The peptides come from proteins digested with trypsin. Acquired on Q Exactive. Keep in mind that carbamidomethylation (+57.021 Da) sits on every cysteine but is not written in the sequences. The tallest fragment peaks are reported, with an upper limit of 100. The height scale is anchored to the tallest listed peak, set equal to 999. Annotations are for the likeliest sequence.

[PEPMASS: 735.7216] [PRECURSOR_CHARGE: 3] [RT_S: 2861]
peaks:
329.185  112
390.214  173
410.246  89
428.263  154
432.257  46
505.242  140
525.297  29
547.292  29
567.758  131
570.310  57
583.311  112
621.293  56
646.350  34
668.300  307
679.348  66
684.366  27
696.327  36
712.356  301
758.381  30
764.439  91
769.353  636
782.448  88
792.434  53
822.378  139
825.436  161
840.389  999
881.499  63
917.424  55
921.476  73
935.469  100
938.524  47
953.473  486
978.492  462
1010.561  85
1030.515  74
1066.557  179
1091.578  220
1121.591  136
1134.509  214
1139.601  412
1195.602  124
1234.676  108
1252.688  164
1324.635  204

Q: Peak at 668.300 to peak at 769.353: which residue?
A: Taking the difference yields 101.053, in agreement with threonine (T), residue mass 101.048.

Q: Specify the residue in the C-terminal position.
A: Residue: arginine (R).

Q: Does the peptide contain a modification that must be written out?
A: No modifications to list.

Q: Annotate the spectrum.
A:
y7	840.39
y6	769.35
y8	953.47
b11	1139.60
y5	668.30
y12++	712.36
y11	1324.64
y9	1066.56
y3	390.21
b12	1252.69
y4	505.24
y7-H2O	822.38
b11-H2O	1121.59
y10	1195.60
internal-PLGSVE	583.31
b3	329.19
b12-H2O	1234.68
y8-H2O	935.47
b8-H2O	764.44
b4-H2O	410.25
b8	782.45
b10	1010.56
y19-NH3++	1030.52
b9	881.50
b5	525.30

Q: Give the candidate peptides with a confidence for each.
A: QSLVPLGSVEELLATYDSQR (prob. 0.99)

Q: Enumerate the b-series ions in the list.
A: b3, b5, b8, b9, b10, b11 and b12.

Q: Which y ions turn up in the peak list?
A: y3, y4, y5, y6, y7, y8, y9, y10, y11 and y12.